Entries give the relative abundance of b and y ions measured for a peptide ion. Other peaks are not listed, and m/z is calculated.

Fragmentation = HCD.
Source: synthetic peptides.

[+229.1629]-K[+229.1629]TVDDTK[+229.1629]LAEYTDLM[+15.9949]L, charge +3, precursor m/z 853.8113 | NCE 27
(279.14 80) (y2)|(392.22 14) (y3)|
(394.28 6) (b3(2+))|(451.79 29) (b4(2+))|
(507.25 3) (y4)|(509.30 31) (b5(2+))|
(608.30 6) (y5)|(738.46 20) (b7(2+))|
(771.36 6) (y6)|(795.00 20) (b8(2+))|
(830.52 34) (b9(2+))|(895.04 49) (b10(2+))|
(902.57 6) (b4)|(976.57 29) (b11(2+))|
(1017.60 9) (b5)|(1027.09 23) (b12(2+))|
(1084.61 100) (b13(2+))|(1141.15 83) (b14(2+))|
(1214.67 6) (b15(2+))

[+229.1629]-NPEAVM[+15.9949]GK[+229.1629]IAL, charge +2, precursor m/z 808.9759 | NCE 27
(316.22 9) (y3)|(344.21 100) (b1)|
(441.27 2) (b2)|(570.31 16) (b3)|
(637.37 24) (y10(2+))|(641.35 9) (b4)|
(651.37 19) (b8(2+))|(673.48 2) (y4)|
(707.91 51) (b9(2+))|(730.50 9) (y5)|
(740.41 13) (b5)|(743.43 60) (b10(2+))|
(877.54 7) (y6)|(887.45 5) (b6)|
(976.61 3) (y7)|(1047.64 7) (y8)|
(1273.74 29) (y10)

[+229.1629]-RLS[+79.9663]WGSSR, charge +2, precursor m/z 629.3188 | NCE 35
(175.12 100) (y1)|(262.15 21) (y2)|
(349.18 16) (y3)|(386.27 80) (b1)|
(406.20 28) (y4)|(499.36 18) (b2)|
(592.28 75) (y5)|(759.28 8) (y6)

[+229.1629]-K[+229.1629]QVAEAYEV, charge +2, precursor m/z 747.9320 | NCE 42
(118.09 3) (y1)|(247.13 1) (y2)|
(443.30 36) (b4(2+))|(507.82 100) (b5(2+))|
(543.34 40) (b6(2+))|(587.43 11) (b1)|
(624.87 6) (b7(2+))|(689.39 2) (b8(2+))|
(715.49 10) (b2)|(814.56 5) (b3)|
(885.59 6) (b4)|(1014.63 10) (b5)|
(1085.67 4) (b6)